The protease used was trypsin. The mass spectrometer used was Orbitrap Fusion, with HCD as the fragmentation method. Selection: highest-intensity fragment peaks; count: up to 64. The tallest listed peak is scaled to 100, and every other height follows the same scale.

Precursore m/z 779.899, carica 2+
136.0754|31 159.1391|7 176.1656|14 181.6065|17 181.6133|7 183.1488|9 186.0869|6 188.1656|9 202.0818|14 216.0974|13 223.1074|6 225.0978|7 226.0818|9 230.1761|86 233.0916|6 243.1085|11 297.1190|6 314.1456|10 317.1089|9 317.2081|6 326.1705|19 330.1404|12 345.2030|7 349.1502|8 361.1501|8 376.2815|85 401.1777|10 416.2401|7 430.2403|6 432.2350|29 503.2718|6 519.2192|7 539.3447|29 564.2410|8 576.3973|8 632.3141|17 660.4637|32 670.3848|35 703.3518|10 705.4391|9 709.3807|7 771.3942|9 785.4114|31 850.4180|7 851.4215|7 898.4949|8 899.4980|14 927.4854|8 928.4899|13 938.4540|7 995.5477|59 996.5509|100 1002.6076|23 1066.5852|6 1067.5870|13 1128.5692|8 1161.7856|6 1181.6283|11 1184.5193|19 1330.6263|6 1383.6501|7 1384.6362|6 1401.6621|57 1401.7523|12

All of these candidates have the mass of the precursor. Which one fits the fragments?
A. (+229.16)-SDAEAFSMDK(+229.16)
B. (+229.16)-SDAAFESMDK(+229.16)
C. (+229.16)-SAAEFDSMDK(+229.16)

Option A: (+229.16)-SDAEAFSMDK(+229.16). Matched b and y fragment ions: 9 for A, 6 for B and 4 for C.

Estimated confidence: almost certain
Identified fragments:
* 376.2815 = y1
* 432.2350 = b2
* 632.3141 = b4
* 703.3518 = b5
* 771.3942 = p-NH3²⁺
* 927.4854 = y6
* 709.3807 = y4
* 851.4215 = b6+i
* 850.4180 = b6
* 503.2718 = b3
* 317.2081 = b1